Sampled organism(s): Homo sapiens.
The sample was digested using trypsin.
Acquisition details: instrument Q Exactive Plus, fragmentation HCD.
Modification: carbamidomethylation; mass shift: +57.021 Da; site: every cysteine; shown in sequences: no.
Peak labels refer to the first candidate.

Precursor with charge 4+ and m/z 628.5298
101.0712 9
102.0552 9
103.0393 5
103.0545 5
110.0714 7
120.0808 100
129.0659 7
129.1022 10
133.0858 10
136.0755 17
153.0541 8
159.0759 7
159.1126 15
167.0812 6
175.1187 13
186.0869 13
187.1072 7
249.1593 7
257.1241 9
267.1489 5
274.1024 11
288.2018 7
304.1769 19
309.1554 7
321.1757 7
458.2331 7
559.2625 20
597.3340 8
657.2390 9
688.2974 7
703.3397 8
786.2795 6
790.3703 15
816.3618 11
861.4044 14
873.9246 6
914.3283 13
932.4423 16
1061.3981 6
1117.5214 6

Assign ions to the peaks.
321.1757: y3
458.2331: y4
703.3397: y7
790.3703: y8
861.4044: y9
932.4423: y10
1117.5214: y12
559.2625: y12^2+
304.1769: b2
657.2390: b5
786.2795: b6
914.3283: b7
1061.3981: b8
129.1022: y1-H2O
688.2974: b6-H3PO4
816.3618: b7-H3PO4
159.0759: int(AS)
159.1126: int(SV-CO)
186.0869: int(GQ)
187.1072: int(SV)
257.1241: int(GQA)
101.0712: immonium Q
102.0552: immonium E
110.0714: immonium H
120.0808: immonium F

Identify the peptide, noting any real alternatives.
#1 RFS[Phospho]ADEQFFSVGQAASSSAHSSK (99%)

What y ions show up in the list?
y3, y4, y7, y8, y9, y10 and y12.